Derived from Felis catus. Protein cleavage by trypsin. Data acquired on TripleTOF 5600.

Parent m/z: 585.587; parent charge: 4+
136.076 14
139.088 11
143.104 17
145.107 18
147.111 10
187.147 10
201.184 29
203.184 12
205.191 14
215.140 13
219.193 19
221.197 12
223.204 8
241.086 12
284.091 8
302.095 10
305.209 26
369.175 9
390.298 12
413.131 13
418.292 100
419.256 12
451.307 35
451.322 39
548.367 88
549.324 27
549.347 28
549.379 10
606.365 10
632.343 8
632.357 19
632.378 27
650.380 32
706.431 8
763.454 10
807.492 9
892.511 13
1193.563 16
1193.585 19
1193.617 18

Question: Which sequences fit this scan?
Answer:
* (+304.21)-IMTLEEGDIILTGTPK(+304.21) [near certain]

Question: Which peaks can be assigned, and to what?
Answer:
| m/z | ion |
|---|---|
| 418.29 | b1 |
| 548.37 | y2 |
| 451.32 | y1 |
| 650.38 | b3 |
| 549.35 | b2 |
| 632.38 | b3-H2O |
| 305.21 | cleaved tag |
| 1193.62 | b8 |
| 215.14 | internal TL |
| 892.51 | b5 |
| 390.30 | a1 |
| 302.10 | internal EGD |
| 763.45 | b4 |
| 807.49 | y5 |
| 706.43 | y4 |